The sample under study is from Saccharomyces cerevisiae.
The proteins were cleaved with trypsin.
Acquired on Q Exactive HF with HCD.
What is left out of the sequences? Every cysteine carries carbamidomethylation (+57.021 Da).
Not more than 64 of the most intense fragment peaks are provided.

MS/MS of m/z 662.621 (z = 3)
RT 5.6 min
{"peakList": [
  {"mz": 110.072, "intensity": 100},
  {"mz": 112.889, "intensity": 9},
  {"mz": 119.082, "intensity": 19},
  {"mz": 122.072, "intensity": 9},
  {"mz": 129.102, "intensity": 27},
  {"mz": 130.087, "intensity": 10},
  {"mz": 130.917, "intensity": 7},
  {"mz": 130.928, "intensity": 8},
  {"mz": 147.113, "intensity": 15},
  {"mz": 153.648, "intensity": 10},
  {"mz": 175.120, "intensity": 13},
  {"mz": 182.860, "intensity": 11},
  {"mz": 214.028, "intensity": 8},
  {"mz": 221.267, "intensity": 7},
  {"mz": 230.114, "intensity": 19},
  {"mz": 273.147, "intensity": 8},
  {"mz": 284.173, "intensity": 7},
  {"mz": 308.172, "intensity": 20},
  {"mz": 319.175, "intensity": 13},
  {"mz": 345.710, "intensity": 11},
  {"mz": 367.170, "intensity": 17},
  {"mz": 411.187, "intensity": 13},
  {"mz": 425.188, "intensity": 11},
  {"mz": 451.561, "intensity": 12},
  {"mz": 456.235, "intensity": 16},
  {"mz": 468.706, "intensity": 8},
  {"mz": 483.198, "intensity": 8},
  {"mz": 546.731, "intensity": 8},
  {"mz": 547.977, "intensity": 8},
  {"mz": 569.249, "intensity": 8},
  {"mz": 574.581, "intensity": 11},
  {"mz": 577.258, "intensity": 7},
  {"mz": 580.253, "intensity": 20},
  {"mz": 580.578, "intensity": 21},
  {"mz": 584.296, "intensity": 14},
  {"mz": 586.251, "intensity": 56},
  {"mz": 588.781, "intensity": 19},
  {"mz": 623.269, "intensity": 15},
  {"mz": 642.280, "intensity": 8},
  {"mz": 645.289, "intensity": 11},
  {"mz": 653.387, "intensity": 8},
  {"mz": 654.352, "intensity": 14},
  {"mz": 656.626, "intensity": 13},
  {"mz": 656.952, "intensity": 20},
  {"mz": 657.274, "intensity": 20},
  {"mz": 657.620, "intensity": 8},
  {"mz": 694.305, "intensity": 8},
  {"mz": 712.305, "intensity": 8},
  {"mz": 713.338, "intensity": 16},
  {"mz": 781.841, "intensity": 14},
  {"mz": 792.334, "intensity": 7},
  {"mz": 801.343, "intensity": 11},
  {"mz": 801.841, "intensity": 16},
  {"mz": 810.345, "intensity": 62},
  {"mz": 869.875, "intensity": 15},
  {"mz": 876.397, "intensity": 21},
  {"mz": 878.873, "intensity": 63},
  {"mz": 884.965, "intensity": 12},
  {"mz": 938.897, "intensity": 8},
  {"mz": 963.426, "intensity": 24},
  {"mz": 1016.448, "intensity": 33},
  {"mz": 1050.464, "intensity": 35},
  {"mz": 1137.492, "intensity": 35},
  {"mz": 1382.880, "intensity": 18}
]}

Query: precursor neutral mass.
That works out to 1984.841 Da: (m/z − 1.00728) × 3.

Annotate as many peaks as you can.
y1 +R 175.120, y3 +GS 319.175, y4 +H 456.235, y5 +Q 584.296, y6 +E 713.338, y7 +Y 876.397, y8 +S 963.426, y9 +S 1050.464, y10 +S 1137.492, y10 2+ 569.249, y15 2+ 781.841, y16 2+ +G 810.345, y17 2+ +H 878.873, y17 3+ 586.251, b2 +TQ 230.114, b3 +H 367.170, b8 712.305, b9 2+ +H 425.188, b10 2+ +S 468.706, y12-H2O 2+ 657.274, y16-H2O 2+ 801.343, y16-NH3 2+ 801.841, y17-H2O 2+ 869.875, b12-H2O 2+ 546.731, p-H2O 3+ 656.626, p-NH3 3+ 656.952, immonium H 110.072

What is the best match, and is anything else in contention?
{"TQHGSGSGHSSSYEQHGSR": "99%"}